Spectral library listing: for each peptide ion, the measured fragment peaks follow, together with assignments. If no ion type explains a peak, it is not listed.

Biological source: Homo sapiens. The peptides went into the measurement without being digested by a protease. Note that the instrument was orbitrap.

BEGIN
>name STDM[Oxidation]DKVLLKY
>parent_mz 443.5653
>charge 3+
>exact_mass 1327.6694
m/z (Th) & INTENSITY & ion \\
136.076 & 100 & Imm-Y \\
161.092 & 45 & a2+ \\
171.077 & 19 & b2-H2O+ \\
182.082 & 73 & y1+ \\
189.088 & 26 & b2+ \\
286.105 & 5 & b3-H2O+ \\
293.150 & 11 & y2-NH3+ \\
310.177 & 59 & y2+ \\
378.097 & 9 & int DM[Oxidation]D \\
423.262 & 17 & y3+ \\
454.339 & 8 & int KVLL \\
456.280 & 6 & int DKVL \\
536.347 & 12 & y4+ \\
635.415 & 6 & y5+ \\
961.575 & 6 & y8-CH4SO+ \\
1025.569 & 10 & y8+ \\
1076.600 & 15 & y9-CH4SO+ \\
1140.600 & 20 & y9+ \\
1177.645 & 5 & y10-CH4SO+ \\
1241.649 & 7 & y10+ \\
END
Estimated probability: 0.99

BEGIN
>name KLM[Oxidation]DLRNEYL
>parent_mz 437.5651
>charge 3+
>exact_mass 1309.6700
m/z (Th) & INTENSITY & ion \\
102.056 & 7 & Imm-E \\
132.102 & 36 & y1+ \\
136.076 & 100 & Imm-Y \\
387.226 & 7 & b6++ \\
389.221 & 8 & b3+ \\
435.730 & 5 & b7-NH3++ \\
440.251 & 5 & b4-CH4SO+ \\
444.243 & 18 & b7++ \\
500.252 & 8 & b8-NH3++ \\
504.248 & 11 & b4+ \\
508.765 & 60 & b8++ \\
513.280 & 11 & int LRNE \\
590.297 & 7 & b9++ \\
1016.523 & 5 & b8+ \\
END
Estimated probability: 0.99